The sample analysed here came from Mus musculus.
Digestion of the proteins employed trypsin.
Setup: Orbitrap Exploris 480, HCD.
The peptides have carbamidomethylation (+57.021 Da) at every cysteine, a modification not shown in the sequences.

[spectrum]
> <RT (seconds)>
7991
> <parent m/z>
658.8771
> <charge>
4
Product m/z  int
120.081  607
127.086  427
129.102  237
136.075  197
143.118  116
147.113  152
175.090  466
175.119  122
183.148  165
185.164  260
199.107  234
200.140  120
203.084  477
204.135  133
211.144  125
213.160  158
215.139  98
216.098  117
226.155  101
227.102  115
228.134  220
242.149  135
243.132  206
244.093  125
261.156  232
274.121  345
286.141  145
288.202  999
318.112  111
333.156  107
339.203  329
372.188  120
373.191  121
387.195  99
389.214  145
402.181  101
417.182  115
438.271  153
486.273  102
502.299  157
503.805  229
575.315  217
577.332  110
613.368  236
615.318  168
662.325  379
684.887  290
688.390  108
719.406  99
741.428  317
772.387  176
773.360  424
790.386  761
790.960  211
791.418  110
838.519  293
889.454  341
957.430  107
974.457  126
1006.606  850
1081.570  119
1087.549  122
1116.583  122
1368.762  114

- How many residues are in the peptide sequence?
  24 amino acid residues.

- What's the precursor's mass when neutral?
  The m/z less the proton mass (1.00728), all multiplied by 4, is 2631.479 Da.

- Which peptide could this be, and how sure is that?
  AMAVLEPLQVVITNFPAPKPLDIR, probability 99%

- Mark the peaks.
  288.202: y2, 1006.606: y9, 120.081: imm F, 203.084: b2, 175.090: a2, 274.121: b3, 339.203: internal PLQ, 741.428: y13++, 838.519: y7, 684.887: y12++, 185.164: internal VL-CO, 613.368: y5, 199.107: internal EP-CO, 503.805: y9++, 228.134: internal QV, 790.960: y14++, 243.132: internal LE, 615.318: b6, 183.148: internal PL-CO, 213.160: internal VL, 438.271: internal PLQV, 242.149: internal LQ, 211.144: internal PL, 175.119: y1, 373.191: b4, 200.140: internal QV-CO, 216.098: internal TN, 227.102: internal EP, 1368.762: y12, 577.332: y10++, 486.273: b5, 226.155: internal PK, 215.139: internal IT

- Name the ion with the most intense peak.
  For m/z 288.202, the assignment is y2: the last 2 residues (IR), charge 1+.

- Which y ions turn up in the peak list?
  y1, y2, y5, y7, y9, y10, y12, y13 and y14.

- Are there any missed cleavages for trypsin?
  No site was missed.

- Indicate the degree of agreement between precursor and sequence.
  Error in ppm: -1.1 (calculated m/z 658.8778).